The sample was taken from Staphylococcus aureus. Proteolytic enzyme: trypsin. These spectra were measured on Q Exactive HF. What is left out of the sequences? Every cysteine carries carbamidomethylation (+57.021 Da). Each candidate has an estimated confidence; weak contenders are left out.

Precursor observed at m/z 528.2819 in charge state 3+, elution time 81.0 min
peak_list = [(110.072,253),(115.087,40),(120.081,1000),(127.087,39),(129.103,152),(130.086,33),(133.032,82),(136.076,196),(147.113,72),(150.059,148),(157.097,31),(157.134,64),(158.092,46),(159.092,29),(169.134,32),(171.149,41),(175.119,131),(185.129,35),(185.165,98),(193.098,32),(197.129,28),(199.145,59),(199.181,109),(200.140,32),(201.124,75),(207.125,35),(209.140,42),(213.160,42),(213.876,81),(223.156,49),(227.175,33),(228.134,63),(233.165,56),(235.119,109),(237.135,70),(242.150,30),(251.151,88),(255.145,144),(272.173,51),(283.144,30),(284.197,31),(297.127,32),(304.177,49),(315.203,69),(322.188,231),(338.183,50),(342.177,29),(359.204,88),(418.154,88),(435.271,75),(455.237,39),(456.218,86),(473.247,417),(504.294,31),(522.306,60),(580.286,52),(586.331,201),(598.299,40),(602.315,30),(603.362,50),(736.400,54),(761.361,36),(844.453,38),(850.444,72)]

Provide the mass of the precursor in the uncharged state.
1581.824 Da. Working: subtract the proton mass 1.00728 from the m/z, then multiply by 3.

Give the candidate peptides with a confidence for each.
{"AIHISVDNFLNSPR": "99%"}

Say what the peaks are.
{"immonium F": 120.081, "y4": 473.247, "immonium H": 110.072, "b3": 322.188, "y5": 586.331, "y2-NH3": 255.145, "y1": 175.119, "internal IH": 251.151, "y3": 359.204, "y4-NH3": 456.218, "internal IS": 201.124, "b4": 435.271, "b8": 850.444, "a2": 157.134, "internal LN": 228.134, "b5": 522.306, "b7": 736.400, "y2": 272.173, "internal HIS": 338.183, "b6-H2O": 603.362, "b3-H2O": 304.177, "internal IH-CO": 223.156, "y1-NH3": 158.092, "y4-H2O": 455.237, "b2": 185.129, "internal LN-CO": 200.140, "b5-H2O": 504.294, "y3-NH3": 342.177}